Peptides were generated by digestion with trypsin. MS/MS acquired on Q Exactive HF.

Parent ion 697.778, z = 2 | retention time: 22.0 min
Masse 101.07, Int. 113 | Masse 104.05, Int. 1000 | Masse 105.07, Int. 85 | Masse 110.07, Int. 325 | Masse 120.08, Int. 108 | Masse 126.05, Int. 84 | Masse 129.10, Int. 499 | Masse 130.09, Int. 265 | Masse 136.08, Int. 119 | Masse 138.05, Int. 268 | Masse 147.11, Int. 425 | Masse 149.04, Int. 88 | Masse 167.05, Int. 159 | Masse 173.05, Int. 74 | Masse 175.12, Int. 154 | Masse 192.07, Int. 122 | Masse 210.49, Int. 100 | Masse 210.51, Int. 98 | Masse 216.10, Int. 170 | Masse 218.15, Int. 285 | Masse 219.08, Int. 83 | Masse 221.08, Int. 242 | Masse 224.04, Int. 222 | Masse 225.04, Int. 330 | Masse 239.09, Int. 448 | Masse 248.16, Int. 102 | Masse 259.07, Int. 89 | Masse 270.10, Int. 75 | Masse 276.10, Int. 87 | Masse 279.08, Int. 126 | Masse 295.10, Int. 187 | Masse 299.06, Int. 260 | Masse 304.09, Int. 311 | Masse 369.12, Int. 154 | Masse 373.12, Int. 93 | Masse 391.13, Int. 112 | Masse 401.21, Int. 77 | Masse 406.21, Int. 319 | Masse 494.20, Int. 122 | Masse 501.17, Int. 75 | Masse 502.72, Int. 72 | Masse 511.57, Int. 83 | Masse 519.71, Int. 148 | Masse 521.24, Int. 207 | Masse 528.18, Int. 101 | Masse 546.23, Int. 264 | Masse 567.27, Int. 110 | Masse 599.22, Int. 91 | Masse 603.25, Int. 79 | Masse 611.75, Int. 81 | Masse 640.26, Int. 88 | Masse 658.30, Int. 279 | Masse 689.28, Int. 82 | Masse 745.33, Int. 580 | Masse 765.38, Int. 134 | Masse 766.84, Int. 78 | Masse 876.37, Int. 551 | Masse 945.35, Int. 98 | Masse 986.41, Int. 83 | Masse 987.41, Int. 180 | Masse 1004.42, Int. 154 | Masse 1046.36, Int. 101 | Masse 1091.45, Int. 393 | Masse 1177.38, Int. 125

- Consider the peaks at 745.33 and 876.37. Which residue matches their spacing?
  Delta = 131.04; match: methionine (M) (residue mass 131.04).

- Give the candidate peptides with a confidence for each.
  1. DGMSQMSHDGMAK | 0.99

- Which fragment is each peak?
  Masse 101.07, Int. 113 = immonium Q | Masse 104.05, Int. 1000 = immonium M | Masse 105.07, Int. 85 = unknown | Masse 110.07, Int. 325 = immonium H | Masse 120.08, Int. 108 = unknown | Masse 126.05, Int. 84 = unknown | Masse 129.10, Int. 499 = y1-H2O | Masse 130.09, Int. 265 = y1-NH3 | Masse 136.08, Int. 119 = unknown | Masse 138.05, Int. 268 = unknown | Masse 147.11, Int. 425 = y1 | Masse 149.04, Int. 88 = unknown | Masse 167.05, Int. 159 = unknown | Masse 173.05, Int. 74 = b2 | Masse 175.12, Int. 154 = unknown | Masse 192.07, Int. 122 = unknown | Masse 210.49, Int. 100 = unknown | Masse 210.51, Int. 98 = unknown | Masse 216.10, Int. 170 = int. SQ | Masse 218.15, Int. 285 = y2 | Masse 219.08, Int. 83 = int. MS | Masse 221.08, Int. 242 = unknown | Masse 224.04, Int. 222 = unknown | Masse 225.04, Int. 330 = unknown | Masse 239.09, Int. 448 = unknown | Masse 248.16, Int. 102 = unknown | Masse 259.07, Int. 89 = unknown | Masse 270.10, Int. 75 = unknown | Masse 276.10, Int. 87 = a3 | Masse 279.08, Int. 126 = unknown | Masse 295.10, Int. 187 = unknown | Masse 299.06, Int. 260 = unknown | Masse 304.09, Int. 311 = b3 | Masse 369.12, Int. 154 = unknown | Masse 373.12, Int. 93 = b4-H2O | Masse 391.13, Int. 112 = b4 | Masse 401.21, Int. 77 = unknown | Masse 406.21, Int. 319 = y4 | Masse 494.20, Int. 122 = y9-NH3^2 | Masse 501.17, Int. 75 = b5-H2O | Masse 502.72, Int. 72 = y9^2 | Masse 511.57, Int. 83 = unknown | Masse 519.71, Int. 148 = unknown | Masse 521.24, Int. 207 = y5 | Masse 528.18, Int. 101 = unknown | Masse 546.23, Int. 264 = y10^2 | Masse 567.27, Int. 110 = unknown | Masse 599.22, Int. 91 = unknown | Masse 603.25, Int. 79 = unknown | Masse 611.75, Int. 81 = y11^2 | Masse 640.26, Int. 88 = y12^2 | Masse 658.30, Int. 279 = y6 | Masse 689.28, Int. 82 = unknown | Masse 745.33, Int. 580 = y7 | Masse 765.38, Int. 134 = unknown | Masse 766.84, Int. 78 = unknown | Masse 876.37, Int. 551 = y8 | Masse 945.35, Int. 98 = unknown | Masse 986.41, Int. 83 = y9-H2O | Masse 987.41, Int. 180 = y9-NH3 | Masse 1004.42, Int. 154 = y9 | Masse 1046.36, Int. 101 = b10 | Masse 1091.45, Int. 393 = y10 | Masse 1177.38, Int. 125 = unknown

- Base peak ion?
  The m/z 104.05 peak is immonium M, meaning the immonium ion of methionine.